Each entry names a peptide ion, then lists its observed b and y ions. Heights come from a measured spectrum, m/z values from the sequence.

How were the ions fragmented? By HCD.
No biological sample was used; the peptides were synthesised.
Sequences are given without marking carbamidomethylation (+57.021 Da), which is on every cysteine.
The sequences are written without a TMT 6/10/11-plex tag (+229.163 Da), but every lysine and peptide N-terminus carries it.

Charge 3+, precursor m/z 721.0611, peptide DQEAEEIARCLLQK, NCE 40
345.197 ... 639 [b1+]
376.276 ... 689 [y1+]
473.256 ... 250 [b2+]
504.334 ... 579 [y2+]
523.821 ... 50 [y6++]
559.339 ... 60 [y7++]
602.298 ... 509 [b3+]
615.881 ... 280 [y8++]
617.418 ... 500 [y3+]
636.325 ... 180 [b9++]
673.335 ... 400 [b4+]
680.403 ... 230 [y9++]
716.340 ... 80 [b10++]
730.502 ... 230 [y4+]
744.924 ... 50 [y10++]
772.882 ... 100 [b11++]
780.443 ... 240 [y11++]
802.378 ... 599 [b5+]
829.424 ... 120 [b12++]
844.964 ... 100 [y12++]
890.533 ... 320 [y5+]
893.454 ... 140 [b13++]
908.993 ... 350 [y13++]
931.421 ... 999 [b6+]
1044.505 ... 280 [b7+]
1115.542 ... 170 [b8+]
1117.671 ... 30 [y7+]
1230.755 ... 30 [y8+]
1271.643 ... 20 [b9+]
1359.798 ... 10 [y9+]
1488.841 ... 20 [y10+]
1544.758 ... 20 [b11+]
1559.878 ... 20 [y11+]
1657.842 ... 20 [b12+]
1688.920 ... 10 [y12+]

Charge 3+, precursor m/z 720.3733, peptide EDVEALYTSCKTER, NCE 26
175.119 ... 889 [y1+]
359.213 ... 190 [b1+]
405.209 ... 90 [y3+]
474.240 ... 649 [b2+]
505.269 ... 100 [y6++]
637.324 ... 250 [y8++]
702.351 ... 519 [b4+]
729.385 ... 480 [y10++]
773.388 ... 599 [b5+]
843.440 ... 719 [y12++]
886.472 ... 450 [b6+]
900.954 ... 250 [y13++]
993.001 ... 999 [b13++]
1049.535 ... 130 [b7+]
1110.578 ... 190 [y7+]

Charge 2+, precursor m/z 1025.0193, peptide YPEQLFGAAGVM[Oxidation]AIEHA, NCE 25
227.114 ... 999 [y2+]
356.156 ... 649 [y3+]
393.234 ... 999 [b1+]
469.241 ... 200 [y4+]
540.278 ... 150 [y5+]
619.329 ... 150 [b3+]
687.313 ... 200 [y6+]
747.387 ... 100 [b4+]
828.906 ... 150 [y16++]
843.403 ... 200 [y8+]
860.472 ... 200 [b5+]
914.440 ... 100 [y9+]
980.495 ... 999 [b16++]
1007.540 ... 300 [b6+]
1042.499 ... 150 [y11+]
1064.561 ... 100 [b7+]
1135.599 ... 250 [b8+]
1189.567 ... 100 [y12+]
1206.636 ... 250 [b9+]
1263.657 ... 100 [b10+]
1302.651 ... 50 [y13+]
1362.725 ... 200 [b11+]
1509.761 ... 50 [b12+]
1580.798 ... 50 [b13+]
1656.805 ... 200 [y16+]
1693.882 ... 150 [b14+]
1822.925 ... 150 [b15+]

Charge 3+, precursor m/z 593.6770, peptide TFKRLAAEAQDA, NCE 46
205.082 ... 438 [y2+]
331.218 ... 465 [b1+]
418.276 ... 356 [b3++]
478.286 ... 164 [b2+]
496.326 ... 233 [b4++]
552.868 ... 68 [b5++]
588.387 ... 329 [b6++]
623.905 ... 301 [b7++]
688.427 ... 999 [b8++]
723.945 ... 150 [b9++]

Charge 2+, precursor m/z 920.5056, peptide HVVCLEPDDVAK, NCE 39
367.229 ... 999 [b1+]
376.276 ... 380 [y1+]
447.313 ... 310 [y2+]
466.298 ... 719 [b2+]
546.381 ... 360 [y3+]
565.366 ... 330 [b3+]
661.408 ... 270 [y4+]
725.397 ... 220 [b4+]
776.435 ... 30 [y5+]
838.481 ... 140 [b5+]
873.488 ... 539 [y6+]
967.523 ... 240 [b6+]
1002.531 ... 80 [y7+]
1115.615 ... 50 [y8+]
1179.603 ... 40 [b8+]
1275.645 ... 90 [y9+]
1294.630 ... 80 [b9+]
1374.714 ... 90 [y10+]
1393.698 ... 20 [b10+]
1464.735 ... 10 [b11+]
1473.782 ... 50 [y11+]

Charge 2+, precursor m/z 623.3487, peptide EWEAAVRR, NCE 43
175.119 ... 999 [y1+]
331.220 ... 210 [y2+]
359.213 ... 350 [b1+]
536.293 ... 70 [b7++]
545.292 ... 599 [b2+]
572.363 ... 50 [y5+]
674.335 ... 280 [b3+]
701.405 ... 20 [y6+]
745.372 ... 330 [b4+]
816.409 ... 360 [b5+]
887.485 ... 70 [y7+]
915.477 ... 120 [b6+]

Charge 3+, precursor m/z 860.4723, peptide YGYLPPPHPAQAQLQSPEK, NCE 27
376.276 ... 136 [y1+]
393.234 ... 61 [b1+]
450.255 ... 30 [b2+]
505.318 ... 15 [y2+]
577.813 ... 379 [b8++]
602.371 ... 484 [y3+]
613.318 ... 166 [b3+]
626.340 ... 45 [b9++]
629.354 ... 15 [y9++]
661.858 ... 212 [b10++]
689.403 ... 394 [y4+]
713.399 ... 500 [y11++]
725.888 ... 272 [b11++]
726.402 ... 999 [b4+]
761.406 ... 227 [b12++]
781.928 ... 15 [y12++]
817.462 ... 272 [y5+]
823.455 ... 76 [b5+]
825.435 ... 333 [b13++]
830.454 ... 30 [y13++]
878.981 ... 76 [y14++]
881.978 ... 212 [b14++]
927.507 ... 257 [y15++]
930.546 ... 182 [y6+]
946.007 ... 151 [b15++]
989.523 ... 91 [b16++]
1058.604 ... 91 [y7+]
1094.092 ... 30 [y18++]
1129.641 ... 91 [y8+]
1154.620 ... 212 [b8+]
1257.700 ... 45 [y9+]
1328.737 ... 15 [y10+]
1425.790 ... 106 [y11+]

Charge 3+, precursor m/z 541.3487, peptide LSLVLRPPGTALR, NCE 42
175.119 ... 889 [y1+]
288.203 ... 40 [y2+]
307.685 ... 140 [y6++]
343.254 ... 230 [b1+]
356.211 ... 210 [y7++]
359.240 ... 50 [y3+]
430.286 ... 410 [b2+]
434.262 ... 30 [y8++]
456.316 ... 280 [b6++]
460.288 ... 30 [y4+]
490.804 ... 30 [y9++]
504.842 ... 10 [b7++]
517.309 ... 140 [y5+]
540.338 ... 30 [y10++]
543.370 ... 819 [b3+]
581.879 ... 90 [b9++]
596.880 ... 60 [y11++]
614.362 ... 400 [y6+]
632.403 ... 220 [b10++]
640.396 ... 160 [y12++]
642.439 ... 669 [b4+]
667.922 ... 210 [b11++]
711.415 ... 999 [y7+]
724.464 ... 80 [b12++]
755.523 ... 170 [b5+]
911.624 ... 20 [b6+]
1079.668 ... 10 [y10+]
1263.799 ... 70 [b10+]

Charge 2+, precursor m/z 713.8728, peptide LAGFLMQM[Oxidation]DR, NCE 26
175.119 ... 949 [y1+]
290.146 ... 80 [y2+]
343.254 ... 719 [b1+]
414.291 ... 999 [b2+]
471.313 ... 110 [b3+]
565.240 ... 40 [y4+]
618.381 ... 250 [b4+]
696.280 ... 70 [y5+]
731.465 ... 400 [b5+]
809.364 ... 90 [y6+]
862.506 ... 290 [b6+]
956.433 ... 70 [y7+]
990.564 ... 230 [b7+]
1013.454 ... 300 [y8+]
1084.491 ... 609 [y9+]
1137.600 ... 60 [b8+]
1252.627 ... 549 [b9+]

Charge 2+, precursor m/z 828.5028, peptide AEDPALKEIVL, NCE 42
231.170 ... 40 [y2+]
301.207 ... 170 [b1+]
430.250 ... 200 [b2+]
473.297 ... 110 [y4+]
545.277 ... 999 [b3+]
592.358 ... 140 [b7++]
642.330 ... 40 [b4+]
656.879 ... 390 [b8++]
762.956 ... 30 [b10++]
826.451 ... 70 [b6+]
830.555 ... 60 [y5+]
943.639 ... 20 [y6+]
1111.729 ... 90 [y8+]

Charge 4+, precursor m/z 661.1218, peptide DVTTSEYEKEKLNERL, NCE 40
288.203 ... 372 [y2+]
345.197 ... 999 [b1+]
417.246 ... 93 [y3+]
444.266 ... 627 [b2+]
496.648 ... 186 [y8+++]
501.319 ... 186 [y6++]
531.289 ... 139 [y4+]
545.313 ... 418 [b3+]
594.017 ... 186 [y10+++]
644.373 ... 163 [y5+]
646.361 ... 256 [b4+]
666.705 ... 93 [b11+++]
704.399 ... 93 [b12+++]
733.393 ... 372 [b5+]
742.414 ... 116 [b13+++]
744.469 ... 93 [y8++]
756.403 ... 116 [b9++]
766.430 ... 93 [y15+++]
785.428 ... 441 [b14+++]
820.925 ... 163 [b10++]
862.436 ... 418 [b6+]
890.522 ... 116 [y10++]
955.043 ... 93 [y11++]
1025.499 ... 116 [b7+]

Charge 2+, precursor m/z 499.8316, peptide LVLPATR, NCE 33
175.119 ... 999 [y1+]
276.167 ... 50 [y2+]
343.254 ... 490 [b1+]
347.204 ... 10 [y3+]
442.323 ... 470 [b2+]
444.257 ... 230 [y4+]
555.407 ... 759 [b3+]
557.341 ... 160 [y5+]
652.460 ... 20 [b4+]
656.409 ... 290 [y6+]
723.497 ... 230 [b5+]
824.544 ... 110 [b6+]

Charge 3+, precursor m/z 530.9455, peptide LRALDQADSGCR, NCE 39
175.119 ... 150 [y1+]
250.181 ... 90 [b2++]
285.700 ... 40 [b3++]
335.150 ... 20 [y2+]
342.242 ... 40 [b4++]
343.254 ... 30 [b1+]
392.171 ... 60 [y3+]
399.755 ... 999 [b5++]
463.785 ... 130 [b6++]
479.203 ... 539 [y4+]
499.303 ... 50 [b7++]
556.817 ... 430 [b8++]
594.230 ... 170 [y5+]
600.333 ... 60 [b9++]
624.791 ... 20 [y11++]
628.843 ... 110 [b10++]
665.267 ... 120 [y6+]
683.477 ... 20 [b4+]
708.859 ... 40 [b11++]
793.326 ... 200 [y7+]
798.503 ... 40 [b5+]
908.353 ... 30 [y8+]
1092.474 ... 20 [y10+]